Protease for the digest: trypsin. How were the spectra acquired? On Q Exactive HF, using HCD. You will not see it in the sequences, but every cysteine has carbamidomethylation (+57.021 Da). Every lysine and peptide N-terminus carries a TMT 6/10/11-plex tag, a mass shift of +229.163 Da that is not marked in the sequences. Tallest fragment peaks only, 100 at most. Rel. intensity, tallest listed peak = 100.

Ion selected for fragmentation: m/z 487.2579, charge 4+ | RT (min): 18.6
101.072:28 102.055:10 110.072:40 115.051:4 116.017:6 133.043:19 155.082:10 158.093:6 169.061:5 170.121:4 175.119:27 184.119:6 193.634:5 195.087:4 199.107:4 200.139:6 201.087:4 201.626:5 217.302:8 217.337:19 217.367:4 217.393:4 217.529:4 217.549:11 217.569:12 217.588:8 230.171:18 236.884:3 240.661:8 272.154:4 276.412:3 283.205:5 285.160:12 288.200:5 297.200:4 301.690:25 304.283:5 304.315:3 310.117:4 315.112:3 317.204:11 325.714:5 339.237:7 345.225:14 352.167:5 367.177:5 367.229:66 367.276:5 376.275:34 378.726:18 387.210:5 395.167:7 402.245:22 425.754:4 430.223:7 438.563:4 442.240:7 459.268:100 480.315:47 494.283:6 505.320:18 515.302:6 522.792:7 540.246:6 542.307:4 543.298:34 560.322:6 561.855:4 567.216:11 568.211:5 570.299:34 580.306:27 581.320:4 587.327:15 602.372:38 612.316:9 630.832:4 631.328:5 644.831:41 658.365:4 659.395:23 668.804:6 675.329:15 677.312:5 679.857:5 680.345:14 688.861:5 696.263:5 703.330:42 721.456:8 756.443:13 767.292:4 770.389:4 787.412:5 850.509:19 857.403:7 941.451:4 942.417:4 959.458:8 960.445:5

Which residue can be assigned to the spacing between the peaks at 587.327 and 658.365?
Measured gap 71.038 versus residue mass 71.037: a match to alanine (A).

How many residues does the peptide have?
The peptide is 17 residues long.

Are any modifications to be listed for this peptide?
None.

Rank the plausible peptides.
1. HLLGAEHGDEAQGGGLR - 99%

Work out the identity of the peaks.
175.119 → y1
288.200 → y2
345.225 → y3
402.245 → y4
201.626 → y4²⁺
459.268 → y5
587.327 → y6
658.365 → y7
787.412 → y8
959.458 → y10
677.312 → y14²⁺
367.229 → b1
184.119 → b1²⁺
480.315 → b2
240.661 → b2²⁺
297.200 → b3²⁺
325.714 → b4²⁺
721.456 → b5
850.509 → b6
425.754 → b6²⁺
494.283 → b7²⁺
522.792 → b8²⁺
580.306 → b9²⁺
387.210 → b9³⁺
644.831 → b10²⁺
430.223 → b10³⁺
680.345 → b11²⁺
158.093 → y1-NH3
442.240 → y5-NH3
570.299 → y6-NH3
770.389 → y8-NH3
941.451 → y10-H2O
942.417 → y10-NH3
540.246 → y11-NH3²⁺
668.804 → y14-NH3²⁺
339.237 → a1
115.051 → internal GG
195.087 → internal HG
201.087 → internal AE
310.117 → internal HGD
395.167 → internal GAEH
101.072 → immonium Q
102.055 → immonium E
110.072 → immonium H
230.171 → whole tag
Likely also present: SPECPGPEK, charge 3, m/z 486.93; its peaks: y1 376.275, y2 505.320, b3 543.298, y3 602.372, y4 659.395, b4 703.330, y5 756.443, b6 857.403